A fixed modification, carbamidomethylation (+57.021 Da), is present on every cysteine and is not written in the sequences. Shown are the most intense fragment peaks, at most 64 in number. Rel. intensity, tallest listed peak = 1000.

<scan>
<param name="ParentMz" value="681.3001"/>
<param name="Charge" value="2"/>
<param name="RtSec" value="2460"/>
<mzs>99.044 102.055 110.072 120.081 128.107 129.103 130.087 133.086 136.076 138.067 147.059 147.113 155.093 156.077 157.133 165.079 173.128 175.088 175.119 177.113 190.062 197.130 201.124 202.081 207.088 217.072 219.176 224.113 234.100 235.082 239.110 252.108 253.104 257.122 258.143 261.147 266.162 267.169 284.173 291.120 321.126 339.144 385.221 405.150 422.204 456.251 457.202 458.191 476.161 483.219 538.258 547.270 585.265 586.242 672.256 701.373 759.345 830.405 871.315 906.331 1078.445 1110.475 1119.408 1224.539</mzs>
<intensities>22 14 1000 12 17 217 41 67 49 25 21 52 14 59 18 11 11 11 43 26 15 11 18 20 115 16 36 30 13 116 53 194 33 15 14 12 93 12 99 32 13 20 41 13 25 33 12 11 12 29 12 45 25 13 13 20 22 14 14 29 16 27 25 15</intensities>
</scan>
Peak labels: 147.113 (y1); 284.173 (y2); 385.221 (y3); 456.251 (y4); 759.345 (y6); 1110.475 (y9); 1224.539 (y10); 252.108 (b2); 339.144 (b3); 906.331 (b7); 1078.445 (b9); 129.103 (y1-H2O); 130.087 (y1-NH3); 266.162 (y2-H2O); 234.100 (b2-H2O); 235.082 (b2-NH3); 321.126 (b3-H2O); 224.113 (a2); 202.081 (internal NS); 110.072 (H immonium); 136.076 (Y immonium)
Likeliest peptide: HNSYTCE(+14.02)ATHK
Chance of being right: 90%
Runners-up: -
Mods: methylation on E7 | Chemical formula: C56H84N18O20S | Intensity explained: 67% | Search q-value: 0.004 | Residues whose order the peaks leave open: Y4-T5, C6-E7

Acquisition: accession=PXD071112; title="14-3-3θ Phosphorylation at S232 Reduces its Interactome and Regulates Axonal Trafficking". This one is from Mus musculus. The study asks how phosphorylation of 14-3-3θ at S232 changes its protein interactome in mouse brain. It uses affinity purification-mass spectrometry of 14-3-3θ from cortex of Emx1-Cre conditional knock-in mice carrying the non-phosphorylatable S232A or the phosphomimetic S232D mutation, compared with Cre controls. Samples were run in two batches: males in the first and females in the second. Recorded for this sample: material: cerebral cortex; genotype: Cre control; sex: female; time: 3 months of age; extract: anti-14-3-3θ immunoprecipitation. The peptides result from digestion with trypsin. Acquired on LTQ Orbitrap Velos with HCD.